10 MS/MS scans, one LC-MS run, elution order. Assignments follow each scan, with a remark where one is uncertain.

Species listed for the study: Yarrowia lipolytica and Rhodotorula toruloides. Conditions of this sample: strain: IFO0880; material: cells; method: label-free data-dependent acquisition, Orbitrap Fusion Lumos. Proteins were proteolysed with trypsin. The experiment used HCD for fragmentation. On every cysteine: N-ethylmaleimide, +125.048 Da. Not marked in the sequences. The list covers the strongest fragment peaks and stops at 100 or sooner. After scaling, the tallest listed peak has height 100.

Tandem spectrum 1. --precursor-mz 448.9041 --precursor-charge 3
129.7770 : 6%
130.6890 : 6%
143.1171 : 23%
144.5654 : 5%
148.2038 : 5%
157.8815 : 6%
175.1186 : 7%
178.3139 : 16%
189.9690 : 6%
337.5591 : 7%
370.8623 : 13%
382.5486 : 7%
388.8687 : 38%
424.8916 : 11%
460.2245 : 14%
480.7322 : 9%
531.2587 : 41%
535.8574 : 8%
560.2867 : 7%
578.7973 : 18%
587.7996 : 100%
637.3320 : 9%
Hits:
1. AVLTTQRDNGNR, fairly high, 95%
Mods: none
Calculated mass: 1343.6906 Da
Intensity explained: 61%
Assigned peaks: 143.12: a2 | 175.12: y1 | 460.22: y4 | 480.73: y8²⁺ | 531.26: y9²⁺ | 578.80: y10-H2O²⁺ | 587.80: y10²⁺ | 637.33: y11²⁺

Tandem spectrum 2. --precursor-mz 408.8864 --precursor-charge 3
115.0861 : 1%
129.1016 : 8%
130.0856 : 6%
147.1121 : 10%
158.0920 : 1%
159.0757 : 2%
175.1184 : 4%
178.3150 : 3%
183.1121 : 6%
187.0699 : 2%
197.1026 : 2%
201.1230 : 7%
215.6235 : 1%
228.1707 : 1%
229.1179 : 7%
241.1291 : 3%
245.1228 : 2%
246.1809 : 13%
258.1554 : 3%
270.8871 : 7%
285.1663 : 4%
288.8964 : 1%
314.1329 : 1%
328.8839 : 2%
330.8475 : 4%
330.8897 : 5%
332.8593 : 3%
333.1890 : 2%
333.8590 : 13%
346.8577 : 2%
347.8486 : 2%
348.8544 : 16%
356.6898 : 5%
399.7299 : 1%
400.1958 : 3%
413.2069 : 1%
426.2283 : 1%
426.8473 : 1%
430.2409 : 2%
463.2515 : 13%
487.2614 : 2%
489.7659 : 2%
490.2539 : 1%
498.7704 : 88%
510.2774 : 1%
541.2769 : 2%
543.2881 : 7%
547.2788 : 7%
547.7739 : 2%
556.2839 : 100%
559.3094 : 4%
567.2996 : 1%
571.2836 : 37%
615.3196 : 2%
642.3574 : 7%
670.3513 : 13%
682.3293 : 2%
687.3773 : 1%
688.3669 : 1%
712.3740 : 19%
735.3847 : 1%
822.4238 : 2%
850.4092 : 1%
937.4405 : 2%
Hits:
1. LDAGRPGAGPASR, high, 99%
Mods: none
Calculated mass: 1223.6371 Da
Intensity explained: 59%
Protein's organism: Rhodotorula toruloides
Assigned peaks: 158.09: y1-NH3 | 159.08: internal AS | 175.12: y1 | 187.07: internal DA | 201.12: a2 | 215.62: y4²⁺ | 229.12: b2 | 245.12: y2-NH3 | 285.17: internal AGR | 333.19: y3 | 356.69: y8²⁺ | 400.20: internal DAGR | 426.23: y9-NH3²⁺ | 430.24: y4 | 463.25: y10²⁺ | 487.26: y5 | 489.77: y11-H2O²⁺ | 490.25: y11-NH3²⁺ | 498.77: y11²⁺ | 541.28: y6-NH3 | 547.28: y12-H2O²⁺ | 547.77: y12-NH3²⁺ | 556.28: y12²⁺ | 615.32: y7 | 712.37: y8

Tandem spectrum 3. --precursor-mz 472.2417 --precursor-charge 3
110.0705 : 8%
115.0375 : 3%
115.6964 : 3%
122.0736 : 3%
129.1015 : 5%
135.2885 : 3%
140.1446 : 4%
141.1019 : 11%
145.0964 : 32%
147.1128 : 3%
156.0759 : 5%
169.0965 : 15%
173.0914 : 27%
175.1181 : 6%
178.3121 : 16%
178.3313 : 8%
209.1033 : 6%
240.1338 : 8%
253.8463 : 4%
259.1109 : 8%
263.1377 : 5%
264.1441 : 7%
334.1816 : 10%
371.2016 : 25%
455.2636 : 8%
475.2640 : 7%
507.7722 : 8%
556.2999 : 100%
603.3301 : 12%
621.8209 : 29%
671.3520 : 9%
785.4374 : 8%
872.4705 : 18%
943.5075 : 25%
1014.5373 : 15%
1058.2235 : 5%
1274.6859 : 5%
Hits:
1. TAMPAASSSRPPNK, high, 99%
Mods: none
Calculated mass: 1413.7034 Da
Intensity explained: 71%
Protein's organism: Rhodotorula toruloides
Assigned peaks: 129.10: y1-H2O | 141.10: internal PA-CO | 145.10: a2 | 147.11: y1 | 169.10: internal PA | 173.09: b2 | 240.13: internal PAA | 371.20: y11³⁺ | 455.26: y4 | 507.77: y10²⁺ | 556.30: y11²⁺ | 621.82: y12²⁺ | 785.44: y7 | 872.47: y8 | 943.51: y9 | 1014.54: y10

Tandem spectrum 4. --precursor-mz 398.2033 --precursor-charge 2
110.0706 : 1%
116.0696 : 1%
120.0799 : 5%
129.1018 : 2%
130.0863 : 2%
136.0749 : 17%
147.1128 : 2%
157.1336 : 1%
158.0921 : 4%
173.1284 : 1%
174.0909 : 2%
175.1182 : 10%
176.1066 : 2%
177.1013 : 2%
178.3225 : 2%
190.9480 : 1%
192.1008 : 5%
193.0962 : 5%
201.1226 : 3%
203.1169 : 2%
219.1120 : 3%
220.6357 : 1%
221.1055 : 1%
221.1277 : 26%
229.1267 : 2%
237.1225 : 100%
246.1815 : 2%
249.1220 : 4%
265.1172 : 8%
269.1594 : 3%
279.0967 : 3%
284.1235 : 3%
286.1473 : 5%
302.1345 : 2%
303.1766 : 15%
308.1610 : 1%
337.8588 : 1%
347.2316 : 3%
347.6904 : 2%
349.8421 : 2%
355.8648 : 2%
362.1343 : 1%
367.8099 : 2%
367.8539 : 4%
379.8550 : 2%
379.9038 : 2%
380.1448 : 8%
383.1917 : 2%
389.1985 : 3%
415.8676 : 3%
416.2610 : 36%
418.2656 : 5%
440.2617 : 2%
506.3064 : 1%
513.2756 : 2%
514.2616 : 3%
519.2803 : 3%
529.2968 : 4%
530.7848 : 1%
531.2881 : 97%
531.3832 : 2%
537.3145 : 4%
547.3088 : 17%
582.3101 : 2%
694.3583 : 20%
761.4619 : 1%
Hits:
1. TYDLGAR, fairly high, 90%
Mods: none
Calculated mass: 794.3923 Da
Intensity explained: 65%
Assigned peaks: 136.07: Y immonium | 158.09: y1-NH3 | 175.12: y1 | 229.13: y2-NH3 | 237.12: a2 | 265.12: b2 | 279.10: internal YD | 286.15: y3-NH3 | 303.18: y3 | 362.13: b3-H2O | 380.14: b3 | 389.20: parent-H2O²⁺ | 416.26: y4 | 513.28: y5-H2O | 514.26: y5-NH3 | 531.29: y5

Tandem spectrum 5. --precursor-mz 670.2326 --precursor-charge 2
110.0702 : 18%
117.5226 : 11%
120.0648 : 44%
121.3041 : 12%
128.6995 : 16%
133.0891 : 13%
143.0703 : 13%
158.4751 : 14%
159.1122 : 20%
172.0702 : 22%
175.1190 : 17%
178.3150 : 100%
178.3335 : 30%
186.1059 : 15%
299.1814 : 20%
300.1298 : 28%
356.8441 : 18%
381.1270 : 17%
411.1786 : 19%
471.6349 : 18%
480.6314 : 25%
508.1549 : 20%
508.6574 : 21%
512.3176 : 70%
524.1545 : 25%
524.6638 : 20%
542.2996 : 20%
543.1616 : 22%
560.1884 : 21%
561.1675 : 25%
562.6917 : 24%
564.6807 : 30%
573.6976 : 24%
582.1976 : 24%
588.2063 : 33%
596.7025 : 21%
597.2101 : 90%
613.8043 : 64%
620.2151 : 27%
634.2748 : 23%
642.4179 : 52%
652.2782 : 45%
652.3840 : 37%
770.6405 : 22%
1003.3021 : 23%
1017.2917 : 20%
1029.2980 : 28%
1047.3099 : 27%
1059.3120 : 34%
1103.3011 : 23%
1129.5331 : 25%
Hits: none found

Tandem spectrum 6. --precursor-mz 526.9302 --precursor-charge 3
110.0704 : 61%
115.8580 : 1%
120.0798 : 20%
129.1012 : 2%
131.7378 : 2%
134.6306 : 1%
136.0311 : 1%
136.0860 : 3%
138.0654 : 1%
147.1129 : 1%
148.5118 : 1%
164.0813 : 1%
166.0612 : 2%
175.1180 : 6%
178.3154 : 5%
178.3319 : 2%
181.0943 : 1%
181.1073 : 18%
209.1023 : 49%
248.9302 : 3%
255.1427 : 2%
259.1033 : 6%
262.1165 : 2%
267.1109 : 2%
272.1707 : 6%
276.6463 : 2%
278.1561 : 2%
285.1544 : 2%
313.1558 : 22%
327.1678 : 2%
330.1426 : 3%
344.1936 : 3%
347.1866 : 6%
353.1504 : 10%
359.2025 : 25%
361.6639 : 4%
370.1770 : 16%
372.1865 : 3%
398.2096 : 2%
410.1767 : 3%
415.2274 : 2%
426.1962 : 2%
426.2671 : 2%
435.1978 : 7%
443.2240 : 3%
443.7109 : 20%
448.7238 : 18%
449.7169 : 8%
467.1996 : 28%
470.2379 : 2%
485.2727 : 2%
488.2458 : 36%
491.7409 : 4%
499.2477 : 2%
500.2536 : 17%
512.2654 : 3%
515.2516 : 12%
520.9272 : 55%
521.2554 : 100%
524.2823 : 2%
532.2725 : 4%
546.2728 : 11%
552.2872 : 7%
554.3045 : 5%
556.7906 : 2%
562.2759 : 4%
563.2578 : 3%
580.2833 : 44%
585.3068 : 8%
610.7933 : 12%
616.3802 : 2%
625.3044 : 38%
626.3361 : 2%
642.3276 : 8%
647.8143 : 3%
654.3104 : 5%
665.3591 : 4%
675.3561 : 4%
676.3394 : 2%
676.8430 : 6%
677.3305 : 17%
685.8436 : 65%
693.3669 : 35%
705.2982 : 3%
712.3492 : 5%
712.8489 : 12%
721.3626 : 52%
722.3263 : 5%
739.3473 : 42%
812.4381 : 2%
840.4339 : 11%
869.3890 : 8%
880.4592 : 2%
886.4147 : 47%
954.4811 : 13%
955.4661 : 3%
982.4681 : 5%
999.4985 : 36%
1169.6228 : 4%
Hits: no reliable match

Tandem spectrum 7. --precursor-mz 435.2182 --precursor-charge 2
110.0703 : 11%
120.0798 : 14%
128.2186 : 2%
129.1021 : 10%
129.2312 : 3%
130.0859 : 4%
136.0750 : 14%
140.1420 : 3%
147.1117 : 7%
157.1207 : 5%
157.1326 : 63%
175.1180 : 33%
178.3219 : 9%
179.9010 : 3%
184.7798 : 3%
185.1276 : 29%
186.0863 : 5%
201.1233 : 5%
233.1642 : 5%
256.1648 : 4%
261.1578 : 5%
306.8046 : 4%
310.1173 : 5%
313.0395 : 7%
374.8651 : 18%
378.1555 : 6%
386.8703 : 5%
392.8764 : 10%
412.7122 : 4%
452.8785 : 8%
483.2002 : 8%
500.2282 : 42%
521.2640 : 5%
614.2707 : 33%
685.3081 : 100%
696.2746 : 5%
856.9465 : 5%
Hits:
1. ALANPCR, low, 55%
Assigned peaks: 157.13: a2 | 175.12: y1 | 185.13: b2 | 186.09: internal AN | 256.16: b3 | 483.20: y3-NH3 | 500.23: y3 | 614.27: y4 | 685.31: y5

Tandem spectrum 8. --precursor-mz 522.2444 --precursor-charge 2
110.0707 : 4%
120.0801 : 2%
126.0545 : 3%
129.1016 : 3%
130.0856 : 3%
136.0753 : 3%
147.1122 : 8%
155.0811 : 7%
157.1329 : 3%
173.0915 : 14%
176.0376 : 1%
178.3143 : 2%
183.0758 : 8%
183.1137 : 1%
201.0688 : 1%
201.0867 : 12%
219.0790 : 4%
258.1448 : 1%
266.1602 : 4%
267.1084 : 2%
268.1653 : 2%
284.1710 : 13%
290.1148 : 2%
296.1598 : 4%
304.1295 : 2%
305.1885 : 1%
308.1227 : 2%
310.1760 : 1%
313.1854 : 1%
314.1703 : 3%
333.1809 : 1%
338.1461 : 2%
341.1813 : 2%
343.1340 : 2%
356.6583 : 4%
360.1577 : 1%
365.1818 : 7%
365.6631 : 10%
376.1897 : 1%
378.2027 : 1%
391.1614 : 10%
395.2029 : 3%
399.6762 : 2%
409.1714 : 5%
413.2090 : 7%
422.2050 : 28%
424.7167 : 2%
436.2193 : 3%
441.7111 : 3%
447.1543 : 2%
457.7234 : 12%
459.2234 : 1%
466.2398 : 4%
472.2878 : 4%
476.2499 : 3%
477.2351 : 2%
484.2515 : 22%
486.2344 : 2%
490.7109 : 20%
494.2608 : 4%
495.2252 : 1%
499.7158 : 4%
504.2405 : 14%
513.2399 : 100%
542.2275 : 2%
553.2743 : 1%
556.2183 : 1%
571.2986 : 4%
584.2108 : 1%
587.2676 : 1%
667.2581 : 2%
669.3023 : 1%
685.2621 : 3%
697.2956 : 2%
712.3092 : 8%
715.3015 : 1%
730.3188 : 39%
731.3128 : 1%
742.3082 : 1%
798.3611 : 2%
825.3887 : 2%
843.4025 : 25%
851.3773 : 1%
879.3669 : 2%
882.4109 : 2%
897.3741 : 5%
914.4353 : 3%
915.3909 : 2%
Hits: unidentified

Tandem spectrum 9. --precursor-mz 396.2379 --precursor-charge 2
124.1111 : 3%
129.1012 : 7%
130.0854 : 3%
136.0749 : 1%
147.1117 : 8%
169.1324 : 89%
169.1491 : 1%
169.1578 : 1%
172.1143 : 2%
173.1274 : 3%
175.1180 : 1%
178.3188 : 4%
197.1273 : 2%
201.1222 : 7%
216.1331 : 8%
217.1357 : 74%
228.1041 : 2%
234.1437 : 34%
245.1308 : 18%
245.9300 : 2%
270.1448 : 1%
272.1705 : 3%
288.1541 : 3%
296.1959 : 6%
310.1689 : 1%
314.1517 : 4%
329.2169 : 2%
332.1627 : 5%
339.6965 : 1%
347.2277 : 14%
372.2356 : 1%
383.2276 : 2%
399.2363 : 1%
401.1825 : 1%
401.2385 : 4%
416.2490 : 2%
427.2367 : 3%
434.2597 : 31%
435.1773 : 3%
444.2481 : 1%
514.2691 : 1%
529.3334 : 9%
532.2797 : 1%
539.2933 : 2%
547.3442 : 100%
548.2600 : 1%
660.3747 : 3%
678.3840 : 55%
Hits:
1. LMLSLSK, high, 98%
Mods: none
Calculated mass: 790.4623 Da
Intensity explained: 75%
Assigned peaks: 129.10: y1-H2O | 130.09: y1-NH3 | 147.11: y1 | 173.13: internal LS-CO | 201.12: internal LS | 216.13: y2-H2O | 217.14: a2 | 234.14: y2 | 245.13: b2 | 270.14: internal SLS-H2O | 288.15: internal SLS | 314.15: internal MLS-H2O | 329.22: y3-H2O | 332.16: internal MLS | 339.70: y6²⁺ | 347.23: y3 | 401.24: internal LSLS | 416.25: y4-H2O | 427.24: b4-H2O | 434.26: y4 | 529.33: y5-H2O | 547.34: y5 | 660.37: y6-H2O | 678.38: y6

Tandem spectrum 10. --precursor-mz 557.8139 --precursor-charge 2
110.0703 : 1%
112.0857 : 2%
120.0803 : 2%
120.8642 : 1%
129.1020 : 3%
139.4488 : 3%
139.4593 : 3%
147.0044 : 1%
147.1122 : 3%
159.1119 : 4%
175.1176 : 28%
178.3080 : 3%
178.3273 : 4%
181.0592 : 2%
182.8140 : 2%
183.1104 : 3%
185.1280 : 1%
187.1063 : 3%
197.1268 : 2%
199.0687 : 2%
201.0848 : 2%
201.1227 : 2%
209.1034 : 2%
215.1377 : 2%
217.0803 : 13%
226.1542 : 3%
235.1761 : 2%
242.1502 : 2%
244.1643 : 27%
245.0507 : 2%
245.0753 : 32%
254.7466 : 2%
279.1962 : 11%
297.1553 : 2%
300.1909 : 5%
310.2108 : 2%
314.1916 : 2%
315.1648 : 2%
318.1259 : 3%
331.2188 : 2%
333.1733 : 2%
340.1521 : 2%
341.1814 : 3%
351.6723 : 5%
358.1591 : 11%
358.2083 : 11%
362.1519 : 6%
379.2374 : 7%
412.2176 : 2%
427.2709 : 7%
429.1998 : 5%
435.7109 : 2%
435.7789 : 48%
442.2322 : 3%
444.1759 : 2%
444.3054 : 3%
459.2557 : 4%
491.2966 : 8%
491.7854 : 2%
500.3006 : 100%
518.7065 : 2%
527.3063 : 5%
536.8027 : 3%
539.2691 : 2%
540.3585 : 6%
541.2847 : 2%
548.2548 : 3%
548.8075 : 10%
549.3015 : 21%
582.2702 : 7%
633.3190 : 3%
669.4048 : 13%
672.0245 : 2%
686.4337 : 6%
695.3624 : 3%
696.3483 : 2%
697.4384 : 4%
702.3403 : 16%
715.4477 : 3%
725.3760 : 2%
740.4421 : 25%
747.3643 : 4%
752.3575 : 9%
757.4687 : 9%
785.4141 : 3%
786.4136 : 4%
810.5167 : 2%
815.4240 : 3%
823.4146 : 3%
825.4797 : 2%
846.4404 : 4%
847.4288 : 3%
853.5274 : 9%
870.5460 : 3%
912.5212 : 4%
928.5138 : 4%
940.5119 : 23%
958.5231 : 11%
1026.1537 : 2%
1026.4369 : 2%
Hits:
1. DELAELLRR, high, 98%
Mods: none
Calculated mass: 1113.6142 Da
Intensity explained: 61%
Assigned peaks: 112.09: R-NH3 immonium | 175.12: y1 | 185.13: internal LA | 201.08: internal AE | 217.08: a2 | 245.08: b2 | 279.20: y4²⁺ | 314.19: y2-NH3 | 331.22: y2 | 340.15: b3-H2O | 358.16: b3 | 379.24: y6²⁺ | 427.27: y3-NH3 | 429.20: b4 | 435.78: y7²⁺ | 444.31: y3 | 491.30: y8-H2O²⁺ | 491.79: y8-NH3²⁺ | 500.30: y8²⁺ | 540.36: y4-NH3 | 548.81: parent-H2O²⁺ | 549.30: parent-NH3²⁺ | 669.40: y5-NH3 | 686.43: y5 | 740.44: y6-NH3 | 757.47: y6 | 853.53: y7-NH3 | 870.55: y7 | 940.51: b8